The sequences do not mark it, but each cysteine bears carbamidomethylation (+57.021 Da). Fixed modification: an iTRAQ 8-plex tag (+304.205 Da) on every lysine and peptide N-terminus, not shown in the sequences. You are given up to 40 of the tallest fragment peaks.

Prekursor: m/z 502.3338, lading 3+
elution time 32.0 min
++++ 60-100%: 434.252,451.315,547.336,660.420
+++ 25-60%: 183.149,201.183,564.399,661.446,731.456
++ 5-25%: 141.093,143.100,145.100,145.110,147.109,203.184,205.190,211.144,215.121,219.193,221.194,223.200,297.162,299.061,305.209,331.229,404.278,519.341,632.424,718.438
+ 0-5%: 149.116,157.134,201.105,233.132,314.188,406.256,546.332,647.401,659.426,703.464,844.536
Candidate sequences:
1. ELIAIPLK (very high)
Modifications: only the fixed ones; Formula: C57[13C]14H125N15[15N]2O17; Monoisotopic mass: 1503.9850 Da; Bond coverage: 7 of 7; Species: Microcystis aeruginosa; Stretches of unproven order: none
Marked peaks: 183.149 [internal IP-CO] | 211.144 [internal IP] | 305.209 [intact tag] | 331.229 [y3^2+] | 406.256 [a1] | 434.252 [b1] | 451.315 [y1] | 519.341 [a2] | 547.336 [b2] | 564.399 [y2] | 632.424 [a3] | 660.420 [b3] | 661.446 [y3] | 703.464 [a4] | 731.456 [b4] | 844.536 [b5]

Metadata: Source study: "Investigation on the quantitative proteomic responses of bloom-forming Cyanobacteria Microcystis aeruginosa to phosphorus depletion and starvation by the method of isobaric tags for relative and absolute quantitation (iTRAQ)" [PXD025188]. Sample species: Microcystis aeruginosa. Sample conditions: strain: FACHB-905; material: cells; medium: BG-11 with varied phosphorus; time: 7 days; mixed conditions: phosphorus 5.4 mg/L (2 replicates), 0.054 mg/L (3 replicates), 0 mg/L (3 replicates); fraction: SCX fraction 5. The proteins underwent trypsin digestion. Instrument: Q Exactive HF (fragmentation by HCD).